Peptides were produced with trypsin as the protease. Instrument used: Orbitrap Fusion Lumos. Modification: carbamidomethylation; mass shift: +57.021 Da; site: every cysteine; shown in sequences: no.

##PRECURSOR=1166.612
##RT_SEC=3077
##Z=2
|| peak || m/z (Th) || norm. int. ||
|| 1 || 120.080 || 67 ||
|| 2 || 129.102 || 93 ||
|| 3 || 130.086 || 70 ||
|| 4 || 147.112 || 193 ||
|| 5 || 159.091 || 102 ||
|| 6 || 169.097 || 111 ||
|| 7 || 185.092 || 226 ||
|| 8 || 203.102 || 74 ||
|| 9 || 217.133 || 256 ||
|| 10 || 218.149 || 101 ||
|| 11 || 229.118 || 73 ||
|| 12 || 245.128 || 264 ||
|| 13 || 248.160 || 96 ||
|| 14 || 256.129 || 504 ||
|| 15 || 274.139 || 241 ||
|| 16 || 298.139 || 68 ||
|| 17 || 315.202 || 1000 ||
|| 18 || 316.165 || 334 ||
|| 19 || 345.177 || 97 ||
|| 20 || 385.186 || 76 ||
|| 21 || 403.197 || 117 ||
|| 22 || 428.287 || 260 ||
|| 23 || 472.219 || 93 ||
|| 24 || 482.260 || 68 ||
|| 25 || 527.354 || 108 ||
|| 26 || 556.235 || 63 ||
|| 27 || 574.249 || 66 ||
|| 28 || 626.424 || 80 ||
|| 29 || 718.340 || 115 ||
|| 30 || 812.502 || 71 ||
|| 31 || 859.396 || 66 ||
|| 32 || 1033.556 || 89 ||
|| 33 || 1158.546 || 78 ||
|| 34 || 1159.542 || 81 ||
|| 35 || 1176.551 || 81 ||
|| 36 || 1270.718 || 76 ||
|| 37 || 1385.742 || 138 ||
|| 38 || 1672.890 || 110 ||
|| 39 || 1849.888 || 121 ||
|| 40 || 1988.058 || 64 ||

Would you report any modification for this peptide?
No, none to report.

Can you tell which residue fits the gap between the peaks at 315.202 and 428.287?
With a residue mass of 113.084, leucine or isoleucine (L/I) matches the gap of 113.085.

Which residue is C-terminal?
K, lysine.

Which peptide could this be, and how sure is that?
TTAASFAPSIDANTTAWVVIPAK, probability 0.99

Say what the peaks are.
315.202 y3+ | 256.129 b3-H2O+ | 316.165 FAP internal | 428.287 y4+ | 274.139 b3+ | 185.092 b2-H2O+ | 147.112 y1+ | 1385.742 y13+ | 403.197 SFAP internal | 169.097 AP internal | 527.354 y5+ | 159.091 W immonium | 218.149 y2+ | 345.177 b4+ | 129.102 y1-H2O+ | 626.424 y6+ | 1270.718 y12+ | 203.102 b2+ | 229.118 ID internal | 812.502 y7+ | 130.086 y1-NH3+ | 120.080 F immonium | 1988.058 y19+

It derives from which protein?
Serine protease (CLI71_05070, A0A2A6EGD7), residues 108 to 130.